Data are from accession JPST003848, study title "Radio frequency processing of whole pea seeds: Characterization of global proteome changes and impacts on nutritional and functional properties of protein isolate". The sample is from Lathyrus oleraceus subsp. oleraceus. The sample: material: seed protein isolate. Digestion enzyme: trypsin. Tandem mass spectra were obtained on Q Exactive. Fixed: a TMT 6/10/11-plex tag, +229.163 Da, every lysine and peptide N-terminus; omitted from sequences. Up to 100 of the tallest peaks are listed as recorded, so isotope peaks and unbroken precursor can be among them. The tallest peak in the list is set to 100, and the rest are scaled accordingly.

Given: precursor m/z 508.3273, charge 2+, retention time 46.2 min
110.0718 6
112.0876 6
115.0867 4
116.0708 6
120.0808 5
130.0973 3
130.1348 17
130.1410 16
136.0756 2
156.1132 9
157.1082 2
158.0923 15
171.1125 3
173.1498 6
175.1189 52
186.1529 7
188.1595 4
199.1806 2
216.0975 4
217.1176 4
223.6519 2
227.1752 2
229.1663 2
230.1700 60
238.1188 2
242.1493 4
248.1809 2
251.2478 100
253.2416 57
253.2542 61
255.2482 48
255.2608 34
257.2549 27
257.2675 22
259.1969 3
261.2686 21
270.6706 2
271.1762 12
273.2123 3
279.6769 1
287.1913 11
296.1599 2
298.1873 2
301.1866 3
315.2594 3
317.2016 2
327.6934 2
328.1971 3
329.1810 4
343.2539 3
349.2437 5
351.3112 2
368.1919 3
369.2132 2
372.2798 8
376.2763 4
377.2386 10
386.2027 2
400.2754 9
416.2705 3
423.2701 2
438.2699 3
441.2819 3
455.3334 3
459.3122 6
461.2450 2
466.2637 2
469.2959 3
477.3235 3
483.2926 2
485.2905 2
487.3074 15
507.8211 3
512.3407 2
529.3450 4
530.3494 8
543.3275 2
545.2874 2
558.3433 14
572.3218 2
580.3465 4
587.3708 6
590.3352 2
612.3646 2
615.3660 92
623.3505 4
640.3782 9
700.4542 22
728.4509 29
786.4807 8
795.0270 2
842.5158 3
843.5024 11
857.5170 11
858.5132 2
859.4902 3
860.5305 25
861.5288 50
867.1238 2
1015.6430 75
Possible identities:
#1 GLSAGLLR: 99%
Modifications: only the fixed ones
Error: +1.2 ppm
Intensity explained: 43%
Backbone bonds with an ion: 7 of 7
Protein match: Uncharacterized protein (KIW84_071829, A0A9D4ZU85)
Location: 72-79
Species: Pisum sativum
Neutral mass: 1014.640 Da
Annotated peaks: immonium R-NH3 (112.0876), tag reporter (130.1348), tag reporter (130.1410), y1-H2O (157.1082), y1-NH3 (158.0923), y1 (175.1189), int(SAG) (216.0975), whole tag (230.1700), int(AGL) (242.1493), a1 (259.1969), y2-NH3 (271.1762), b1 (287.1913), int(LSAG) (329.1810), a2 (372.2798), b2 (400.2754), y4-NH3 (441.2819), a3 (459.3122), b3-H2O (469.2959), b3 (487.3074), y5 (529.3450), a4 (530.3494), b4 (558.3433), a5 (587.3708), b5 (615.3660), a6 (700.4542), b6 (728.4509), precursor (1015.6430)